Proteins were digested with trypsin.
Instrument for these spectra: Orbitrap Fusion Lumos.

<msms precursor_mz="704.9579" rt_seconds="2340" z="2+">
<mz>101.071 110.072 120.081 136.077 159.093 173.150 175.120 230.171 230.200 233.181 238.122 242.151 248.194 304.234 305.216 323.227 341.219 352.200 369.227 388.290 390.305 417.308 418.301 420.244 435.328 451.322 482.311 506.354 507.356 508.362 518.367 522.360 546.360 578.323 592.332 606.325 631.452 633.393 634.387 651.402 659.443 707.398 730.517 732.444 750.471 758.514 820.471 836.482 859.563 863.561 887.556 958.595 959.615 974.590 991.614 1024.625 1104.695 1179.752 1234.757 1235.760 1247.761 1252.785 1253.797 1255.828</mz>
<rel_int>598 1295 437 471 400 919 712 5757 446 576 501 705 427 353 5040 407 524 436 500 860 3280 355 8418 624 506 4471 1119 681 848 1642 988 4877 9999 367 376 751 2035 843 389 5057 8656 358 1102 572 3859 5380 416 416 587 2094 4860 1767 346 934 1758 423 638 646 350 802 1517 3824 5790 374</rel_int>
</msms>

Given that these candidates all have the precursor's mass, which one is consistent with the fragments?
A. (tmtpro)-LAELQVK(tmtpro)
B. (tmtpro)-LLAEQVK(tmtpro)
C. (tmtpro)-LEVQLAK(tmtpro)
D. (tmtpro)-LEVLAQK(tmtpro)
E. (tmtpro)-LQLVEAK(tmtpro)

It's E: (tmtpro)-LQLVEAK(tmtpro). Match counts for b and y ions: 4 for A, 4 for B, 6 for C, 4 for D and 12 for E.

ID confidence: 99%
Labelled peaks:
m/z 101.071: immonium Q
m/z 242.151: internal-QL
m/z 305.216: intact tag
m/z 341.219: internal-QLV
m/z 390.305: a1
m/z 418.301: b1
m/z 451.322: y1
m/z 518.367: a2
m/z 522.360: y2
m/z 546.360: b2
m/z 631.452: a3
m/z 633.393: y3-H2O
m/z 651.402: y3
m/z 659.443: b3
m/z 730.517: a4
m/z 750.471: y4
m/z 758.514: b4
m/z 859.563: a5
m/z 863.561: y5
m/z 887.556: b5
m/z 958.595: b6
m/z 974.590: y6-NH3
m/z 991.614: y6